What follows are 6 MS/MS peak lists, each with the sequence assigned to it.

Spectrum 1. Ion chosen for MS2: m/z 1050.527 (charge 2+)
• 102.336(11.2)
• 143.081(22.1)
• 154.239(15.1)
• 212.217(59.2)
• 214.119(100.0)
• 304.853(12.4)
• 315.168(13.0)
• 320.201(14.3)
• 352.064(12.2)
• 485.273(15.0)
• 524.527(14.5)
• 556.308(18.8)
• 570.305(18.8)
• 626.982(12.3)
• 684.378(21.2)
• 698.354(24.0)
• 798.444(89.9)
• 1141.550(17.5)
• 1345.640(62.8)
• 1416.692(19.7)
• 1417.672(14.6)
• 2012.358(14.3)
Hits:
1. AAALTGAQAGFLTNDQHTNAK (90%)
Monoisotopic mass: 2099.0396 Da; Bond coverage: 9 of 20; Organism: Bacillus subtilis
Peak labels: 214.119 = b3, 1345.640 = y12, 698.354 = y6, 143.081 = b2, 684.378 = b8, 1416.692 = y13, 570.305 = y5, 556.308 = b7, 1141.550 = y10, 485.273 = b6, 315.168 = y3-NH3

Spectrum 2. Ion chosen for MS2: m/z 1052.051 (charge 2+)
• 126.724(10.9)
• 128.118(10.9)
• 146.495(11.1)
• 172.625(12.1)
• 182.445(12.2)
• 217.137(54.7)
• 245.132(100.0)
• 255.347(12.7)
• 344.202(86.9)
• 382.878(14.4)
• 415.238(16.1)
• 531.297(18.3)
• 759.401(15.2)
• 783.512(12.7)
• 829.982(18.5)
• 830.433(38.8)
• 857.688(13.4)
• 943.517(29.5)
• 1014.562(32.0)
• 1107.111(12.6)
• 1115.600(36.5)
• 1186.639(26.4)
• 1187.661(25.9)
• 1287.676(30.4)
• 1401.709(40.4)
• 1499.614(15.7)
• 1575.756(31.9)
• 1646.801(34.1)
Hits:
1. MLVIAC[+71.0371]NTATAIALDDIQR (90%)
Organism: Bacillus subtilis
Peak labels: 245.132 = b2, 344.202 = b3, 217.137 = a2, 1401.709 = y13, 830.433 = y7, 1115.600 = y10, 1646.801 = y15, 1014.562 = y9, 1575.756 = y14, 1287.676 = y12, 943.517 = y8, 1186.639 = y11, 531.297 = y4, 759.401 = y6

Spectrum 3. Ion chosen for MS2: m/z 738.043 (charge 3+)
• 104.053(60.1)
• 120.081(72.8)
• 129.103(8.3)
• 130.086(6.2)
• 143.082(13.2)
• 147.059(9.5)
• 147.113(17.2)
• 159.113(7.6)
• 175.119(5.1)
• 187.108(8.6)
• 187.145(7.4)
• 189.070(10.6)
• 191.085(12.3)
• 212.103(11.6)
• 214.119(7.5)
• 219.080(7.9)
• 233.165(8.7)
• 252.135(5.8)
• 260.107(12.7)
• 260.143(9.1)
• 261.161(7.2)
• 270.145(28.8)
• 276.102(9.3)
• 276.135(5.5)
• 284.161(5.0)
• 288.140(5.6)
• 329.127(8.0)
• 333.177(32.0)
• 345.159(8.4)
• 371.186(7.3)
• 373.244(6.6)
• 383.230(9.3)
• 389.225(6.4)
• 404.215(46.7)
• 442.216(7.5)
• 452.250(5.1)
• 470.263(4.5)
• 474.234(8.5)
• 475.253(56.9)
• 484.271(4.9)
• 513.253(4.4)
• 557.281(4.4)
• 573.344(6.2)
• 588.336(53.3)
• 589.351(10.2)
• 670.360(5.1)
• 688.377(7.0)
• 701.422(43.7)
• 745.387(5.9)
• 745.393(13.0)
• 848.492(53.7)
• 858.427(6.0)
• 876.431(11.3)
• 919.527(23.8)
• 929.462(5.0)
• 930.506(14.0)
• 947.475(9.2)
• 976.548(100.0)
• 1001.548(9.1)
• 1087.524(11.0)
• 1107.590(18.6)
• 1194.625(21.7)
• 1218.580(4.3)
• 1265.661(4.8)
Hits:
1. VSTIC[+71.0371]IGMAASMGAFLLAAGEK (90%)
Organism: Bacillus subtilis
Peak labels: 976.548 = y10, 120.081 = Imm-F, 104.053 = Imm-M, 475.253 = y5, 848.492 = y8, 588.336 = y6, 404.215 = y4, 701.422 = y7, 333.177 = y3, 270.145 = b3-H2O, 919.527 = y9, 1194.625 = y12, 1107.590 = y11, 147.113 = y1, 143.082 = internal-AA, 745.393 = b7, 260.107 = internal-GMA, 191.085 = internal-SM-CO, 876.431 = b8, 1087.524 = b11-H2O, 189.070 = internal-GM, 383.230 = b4-H2O, 276.102 = internal-SMG, 947.475 = b9, 260.143 = internal-IC[+71.0371]-CO, 233.165 = internal-FL-CO, 187.108 = b2, 345.159 = internal-C[+71.0371]IG, 129.103 = y1-H2O, 219.080 = internal-SM, 159.113 = a2, 261.161 = internal-FL, 688.377 = b6, 130.086 = y1-NH3, 858.427 = b8-H2O, 288.140 = internal-IC[+71.0371], 276.135 = internal-GAF, 670.360 = b6-H2O, 929.462 = b9-H2O, 1265.661 = y13, 557.281 = b5-H2O, 1218.580 = b12-H2O

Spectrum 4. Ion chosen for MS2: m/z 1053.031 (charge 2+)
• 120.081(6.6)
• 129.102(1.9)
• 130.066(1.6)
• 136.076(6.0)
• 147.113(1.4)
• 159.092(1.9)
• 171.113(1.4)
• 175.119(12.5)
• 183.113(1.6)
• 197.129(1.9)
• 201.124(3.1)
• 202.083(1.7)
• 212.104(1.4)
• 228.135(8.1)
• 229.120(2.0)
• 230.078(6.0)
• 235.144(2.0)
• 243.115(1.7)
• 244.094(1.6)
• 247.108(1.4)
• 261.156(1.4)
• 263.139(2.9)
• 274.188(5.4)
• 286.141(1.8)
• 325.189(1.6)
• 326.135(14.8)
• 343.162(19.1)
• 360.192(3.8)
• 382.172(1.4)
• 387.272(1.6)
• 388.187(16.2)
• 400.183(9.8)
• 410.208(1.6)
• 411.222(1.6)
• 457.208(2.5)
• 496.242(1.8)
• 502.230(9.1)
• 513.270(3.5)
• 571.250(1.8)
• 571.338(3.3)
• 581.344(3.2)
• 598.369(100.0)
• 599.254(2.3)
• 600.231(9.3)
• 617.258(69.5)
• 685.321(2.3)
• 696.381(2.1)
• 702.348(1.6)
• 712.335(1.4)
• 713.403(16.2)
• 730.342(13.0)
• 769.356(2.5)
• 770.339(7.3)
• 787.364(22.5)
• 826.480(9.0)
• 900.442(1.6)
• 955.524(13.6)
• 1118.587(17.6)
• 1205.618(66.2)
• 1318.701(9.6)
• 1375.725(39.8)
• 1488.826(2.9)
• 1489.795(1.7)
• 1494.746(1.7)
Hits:
1. [Gln->pyro-Glu]-QYLNDLGISYEIDPNLVR (99%)
Monoisotopic mass: 2104.0477 Da; Bond coverage: 13 of 17; Organism: Bacillus subtilis
Peak labels: 598.369 = y5, 617.258 = b5, 1205.618 = y10, 1375.725 = y12, 787.364 = b7, 343.162 = internal-LND, 1118.587 = y9, 388.187 = b3, 955.524 = y8, 730.342 = b6, 175.119 = y1, 400.183 = internal-NDLG, 1318.701 = y11, 600.231 = b5-NH3, 502.230 = b4, 826.480 = y7, 228.135 = internal-LN, 770.339 = b7-NH3, 136.076 = Imm-Y, 230.078 = internal-ND, 274.188 = y2, 360.192 = a3, 581.344 = y5-NH3, 201.124 = internal-IS, 769.356 = b7-H2O, 229.120 = internal-DL, 286.141 = internal-DLG, 202.083 = internal-ND-CO, 702.348 = a6, 325.189 = internal-PNL, 387.272 = y3, 183.113 = internal-IS-H2O, 900.442 = b8, 712.335 = b6-H2O, 247.108 = a2, 171.113 = internal-LG, 212.104 = internal-PN

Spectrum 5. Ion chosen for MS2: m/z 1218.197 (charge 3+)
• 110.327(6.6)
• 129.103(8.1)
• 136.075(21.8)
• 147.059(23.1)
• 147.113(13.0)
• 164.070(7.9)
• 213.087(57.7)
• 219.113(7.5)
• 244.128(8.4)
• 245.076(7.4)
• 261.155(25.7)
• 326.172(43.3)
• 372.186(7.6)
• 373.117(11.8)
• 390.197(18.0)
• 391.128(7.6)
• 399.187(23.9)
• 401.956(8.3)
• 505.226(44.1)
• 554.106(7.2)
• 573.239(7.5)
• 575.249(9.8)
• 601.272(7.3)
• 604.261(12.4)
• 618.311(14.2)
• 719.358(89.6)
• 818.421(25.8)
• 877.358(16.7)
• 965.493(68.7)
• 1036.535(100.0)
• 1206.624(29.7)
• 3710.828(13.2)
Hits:
1. DTC[+71.0371]IAC[+71.0371]GAC[+71.0371]GAAAPDIYDYDDEGIAFVTLDENK (90%)
Organism: Bacillus subtilis
Peak labels: 1036.535 = y9, 719.358 = y6, 965.493 = y8, 213.087 = internal-PD, 505.226 = y4, 326.172 = internal-PDI, 1206.624 = y11, 818.421 = y7, 261.155 = y2, 136.075 = Imm-Y, 390.197 = y3, 877.358 = b8, 618.311 = y5, 147.113 = y1, 604.261 = internal-PDIYD, 373.117 = b3-H2O, 575.249 = b5, 244.128 = y2-NH3, 129.103 = y1-H2O, 391.128 = b3, 372.186 = y3-H2O, 219.113 = internal-AF, 245.076 = internal-DE

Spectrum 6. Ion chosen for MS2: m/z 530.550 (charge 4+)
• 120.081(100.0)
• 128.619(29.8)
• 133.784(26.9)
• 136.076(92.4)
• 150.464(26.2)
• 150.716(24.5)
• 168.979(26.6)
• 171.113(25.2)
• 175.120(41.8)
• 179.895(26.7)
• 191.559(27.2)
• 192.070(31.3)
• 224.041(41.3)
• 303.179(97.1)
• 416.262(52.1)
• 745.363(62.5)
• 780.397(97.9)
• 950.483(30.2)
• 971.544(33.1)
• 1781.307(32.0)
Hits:
1. IKSDSDVLLVVGIGGSYLGAR (90%)
Monoisotopic mass: 2118.1685 Da; Bond coverage: 6 of 20; Organism: Bacillus subtilis
Peak labels: 780.397 = y8, 303.179 = y3, 136.076 = Imm-Y, 745.363 = b7, 416.262 = y4, 175.120 = y1, 971.544 = b9, 171.113 = internal-GI

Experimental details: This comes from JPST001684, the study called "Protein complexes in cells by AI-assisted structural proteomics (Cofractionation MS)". Sample organism: Bacillus subtilis subsp. subtilis str. 168. The proteins had been digested by trypsin. Acquisition was done on Q Exactive.